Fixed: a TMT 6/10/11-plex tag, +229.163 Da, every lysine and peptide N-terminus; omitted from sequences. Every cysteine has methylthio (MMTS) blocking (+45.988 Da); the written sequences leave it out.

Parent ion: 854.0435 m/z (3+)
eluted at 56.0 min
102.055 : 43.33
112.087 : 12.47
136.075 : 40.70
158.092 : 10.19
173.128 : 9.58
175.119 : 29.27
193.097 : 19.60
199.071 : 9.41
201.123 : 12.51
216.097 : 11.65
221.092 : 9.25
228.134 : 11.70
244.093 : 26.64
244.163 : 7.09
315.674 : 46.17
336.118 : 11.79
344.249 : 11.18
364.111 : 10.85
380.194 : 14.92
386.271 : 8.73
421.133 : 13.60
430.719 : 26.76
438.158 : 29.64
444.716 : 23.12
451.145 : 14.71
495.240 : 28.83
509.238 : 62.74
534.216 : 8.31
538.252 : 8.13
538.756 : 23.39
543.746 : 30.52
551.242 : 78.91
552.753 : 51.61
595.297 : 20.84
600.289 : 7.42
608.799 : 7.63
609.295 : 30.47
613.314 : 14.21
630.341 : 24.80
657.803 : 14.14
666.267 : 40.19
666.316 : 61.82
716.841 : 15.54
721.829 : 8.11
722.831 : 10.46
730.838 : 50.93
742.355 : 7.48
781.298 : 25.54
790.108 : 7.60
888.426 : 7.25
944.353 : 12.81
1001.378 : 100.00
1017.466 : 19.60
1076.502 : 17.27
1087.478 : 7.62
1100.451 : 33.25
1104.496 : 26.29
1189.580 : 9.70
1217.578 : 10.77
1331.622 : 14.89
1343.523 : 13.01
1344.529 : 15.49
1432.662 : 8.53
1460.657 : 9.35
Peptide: REDEEESLNEVGYDDIGGCR
Reliability: 99%
PTMs: only the fixed ones | Intensity explained: 87% | Source protein: Transitional endoplasmic reticulum ATPase (VCP, G1SR03) | Location: 191-210 | Measured neutral mass: 2559.109 Da
Fragment matches: y1+ at 175.119; y4+ at 438.158; y5+ at 551.242; y6+ at 666.267; y7+ at 781.298; y8+ at 944.353; y9+ at 1001.378; y10+ at 1100.451; y12+ at 1343.523; b1+ at 386.271; b3+ at 630.341; b3++ at 315.674; b4++ at 380.194; b5+ at 888.426; b5++ at 444.716; b6+ at 1017.466; b6++ at 509.238; b7+ at 1104.496; b7++ at 552.753; b8+ at 1217.578; b8++ at 609.295; b9+ at 1331.622; b9++ at 666.316; b10+ at 1460.657; b10++ at 730.838; y1-NH3+ at 158.092; y3-NH3+ at 364.111; y4-NH3+ at 421.133; y5-NH3+ at 534.216; b3-NH3+ at 613.314; b4-NH3+ at 742.355; b7-NH3+ at 1087.478; b7-H2O++ at 543.746; b8-H2O++ at 600.289; b9-NH3++ at 657.803; b10-H2O++ at 721.829; a7+ at 1076.502; a8+ at 1189.580; int(SL-CO) at 173.128; int(GY-CO) at 193.097; int(SL) at 201.123; int(NE-CO) at 216.097; int(GY) at 221.092; int(LN) at 228.134; int(NE) at 244.093; int(GYD) at 336.118; int(GYDD) at 451.145; imm. E at 102.055; imm. R-NH3 at 112.087; imm. Y at 136.075; y12+ 13C at 1344.529

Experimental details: Sample source (organism): Oryctolagus cuniculus. Recorded for this sample: strain: New Zealand White; material: left ventricular myocardium; tmt channels: daunorubicin-treated and saline control, 3 animals each. Proteolytic enzyme: trypsin. MS instrument: Q Exactive | fragmentation: HCD.